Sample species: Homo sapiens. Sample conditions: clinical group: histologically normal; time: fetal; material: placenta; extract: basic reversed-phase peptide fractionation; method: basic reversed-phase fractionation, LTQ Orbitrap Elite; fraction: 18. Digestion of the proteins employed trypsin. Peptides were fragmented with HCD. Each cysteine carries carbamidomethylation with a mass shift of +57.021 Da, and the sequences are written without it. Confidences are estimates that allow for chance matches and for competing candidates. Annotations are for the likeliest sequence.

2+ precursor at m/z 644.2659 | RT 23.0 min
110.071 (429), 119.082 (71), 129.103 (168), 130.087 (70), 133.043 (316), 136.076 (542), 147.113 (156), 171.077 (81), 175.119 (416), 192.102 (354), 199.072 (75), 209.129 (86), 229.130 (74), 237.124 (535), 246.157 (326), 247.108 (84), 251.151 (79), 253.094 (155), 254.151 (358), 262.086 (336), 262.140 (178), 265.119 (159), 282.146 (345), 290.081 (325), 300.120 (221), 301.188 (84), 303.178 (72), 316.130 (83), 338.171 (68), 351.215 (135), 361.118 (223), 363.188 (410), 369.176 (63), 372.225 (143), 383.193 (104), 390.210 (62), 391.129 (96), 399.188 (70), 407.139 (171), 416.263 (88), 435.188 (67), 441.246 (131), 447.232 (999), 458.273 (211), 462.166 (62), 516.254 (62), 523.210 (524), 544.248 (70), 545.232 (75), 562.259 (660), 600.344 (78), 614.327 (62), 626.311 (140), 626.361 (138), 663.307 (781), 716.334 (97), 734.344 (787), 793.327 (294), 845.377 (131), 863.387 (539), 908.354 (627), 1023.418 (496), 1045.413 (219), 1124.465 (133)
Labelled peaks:
* 133.043 = immonium C(cam)
* 136.076 = immonium Y
* 175.119 = y1
* 229.130 = y2-NH3
* 237.124 = a2
* 246.157 = y2
* 247.108 = b2-H2O
* 262.086 = internal TC
* 265.119 = b2
* 290.081 = internal CE
* 303.178 = y3
* 361.118 = internal CEA
* 390.210 = y4
* 391.129 = internal TCE
* 407.139 = b3-H2O
* 447.232 = y5
* 462.166 = internal TCEA
* 544.248 = y6-H2O
* 545.232 = y6-NH3
* 562.259 = y6
* 663.307 = y7
* 716.334 = y8-H2O
* 734.344 = y8
* 845.377 = y9-H2O
* 863.387 = y9
* 1023.418 = y10
* 1124.465 = y11
Peptide candidates:
1. YTCEATN(deam)GSGAR, very strong
Modifications: deamidation on N7
Monoisotopic mass: 1286.5197 Da
Explained intensity: 56%
Protein: Myosin light chain kinase, smooth muscle (MYLK, Q15746)
Protein positions: 104-115
Measured neutral mass: 1286.517 Da
Stretches of unproven order: none